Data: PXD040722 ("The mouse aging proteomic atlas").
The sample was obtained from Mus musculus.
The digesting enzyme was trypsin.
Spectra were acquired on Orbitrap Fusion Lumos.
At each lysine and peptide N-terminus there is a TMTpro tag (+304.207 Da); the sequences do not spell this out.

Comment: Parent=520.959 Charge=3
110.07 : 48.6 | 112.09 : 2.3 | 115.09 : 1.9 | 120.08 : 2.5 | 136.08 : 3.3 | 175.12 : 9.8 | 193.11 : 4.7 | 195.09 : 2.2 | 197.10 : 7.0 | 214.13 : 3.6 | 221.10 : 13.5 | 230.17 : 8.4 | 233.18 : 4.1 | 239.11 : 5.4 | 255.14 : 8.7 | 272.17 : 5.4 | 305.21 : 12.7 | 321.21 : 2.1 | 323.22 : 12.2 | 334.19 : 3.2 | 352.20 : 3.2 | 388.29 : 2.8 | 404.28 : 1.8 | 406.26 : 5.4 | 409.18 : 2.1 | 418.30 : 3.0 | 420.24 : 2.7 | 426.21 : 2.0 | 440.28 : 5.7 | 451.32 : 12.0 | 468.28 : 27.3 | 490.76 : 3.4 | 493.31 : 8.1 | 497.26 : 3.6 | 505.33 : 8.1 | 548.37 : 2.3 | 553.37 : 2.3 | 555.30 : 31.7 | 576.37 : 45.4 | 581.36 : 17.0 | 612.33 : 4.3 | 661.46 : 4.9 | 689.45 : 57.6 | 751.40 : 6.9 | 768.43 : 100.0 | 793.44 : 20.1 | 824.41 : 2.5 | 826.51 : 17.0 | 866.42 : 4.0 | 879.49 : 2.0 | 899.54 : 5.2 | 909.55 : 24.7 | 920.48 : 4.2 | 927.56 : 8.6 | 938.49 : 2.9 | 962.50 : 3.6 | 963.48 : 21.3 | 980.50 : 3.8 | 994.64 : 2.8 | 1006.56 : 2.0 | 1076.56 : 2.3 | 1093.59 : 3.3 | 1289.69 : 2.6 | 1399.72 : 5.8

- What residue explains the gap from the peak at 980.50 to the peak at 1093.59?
  The difference is 113.09, which corresponds to leucine or isoleucine (L/I), residue mass 113.08.

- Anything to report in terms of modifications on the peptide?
  Modified: yes (deamidation on N4).

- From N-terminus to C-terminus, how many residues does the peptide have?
  10 residues.

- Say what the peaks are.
  112.09 -> imm(R-NH3) | 136.08 -> imm(Y) | 175.12 -> y1 | 214.13 -> GR internal | 255.14 -> y2-NH3 | 272.17 -> y2 | 305.21 -> whole tag | 426.21 -> PN[Deamidated]GR internal | 440.28 -> a1 | 468.28 -> b1 | 490.76 -> y8^2 | 497.26 -> GRPW internal | 553.37 -> a2 | 555.30 -> y4 | 581.36 -> b2 | 751.40 -> y6-NH3 | 768.43 -> y6 | 793.44 -> b4 | 866.42 -> y7-NH3 | 963.48 -> y8-NH3 | 980.50 -> y8 | 1006.56 -> b6 | 1076.56 -> y9-NH3 | 1093.59 -> y9 | 1289.69 -> b8

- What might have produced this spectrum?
  YIPN[Deamidated]GRPWPR
Confidence in the match: firm, 99%

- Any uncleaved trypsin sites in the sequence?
  None present.

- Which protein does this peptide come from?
  RNA-binding motif, single-stranded-interacting protein 1 (Rbms1, Q91W59), residues 237 to 246.

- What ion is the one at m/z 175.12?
  The peak at m/z 175.12 belongs to y1, i.e. the last residue (R), charge 1+.